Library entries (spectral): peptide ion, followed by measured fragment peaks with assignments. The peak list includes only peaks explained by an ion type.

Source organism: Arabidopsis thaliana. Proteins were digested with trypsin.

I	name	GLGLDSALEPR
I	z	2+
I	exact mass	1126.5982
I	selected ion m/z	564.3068
# m/z,intensity,Ion
787.391,100,y7+
957.494,74,y9+
672.365,48,y6+
272.168,45,y2+
143.117,45,a2+
228.131,25,b3+
514.294,24,y4+
171.112,23,b2+
585.333,18,y5+
401.212,10,y3+
175.118,8,y1+
255.144,4,y2-NH3+
769.379,3,y7-H2O+
286.139,3,internal-GLD
555.293,3,prec-H2O++
//
Reliability: very high, 99%

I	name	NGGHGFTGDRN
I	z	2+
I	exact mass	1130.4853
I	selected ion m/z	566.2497
# m/z,intensity,Ion
766.348,100,y7+
557.739,46,prec-NH3++
562.255,26,y5+
452.208,23,y8++
338.155,20,a4+
709.326,18,y6+
366.152,17,b4+
749.326,17,y7-NH3+
509.229,17,y10++
289.161,11,y2+
903.406,10,y8+
500.720,7,y10-NH3++
172.072,6,b2+
195.088,6,internal-GH
423.173,6,b5+
349.124,6,b4-NH3+
545.230,4,y5-NH3+
272.137,4,y2-NH3+
167.093,4,internal-GH-CO
480.720,3,y9++
//
Reliability: very high, 99%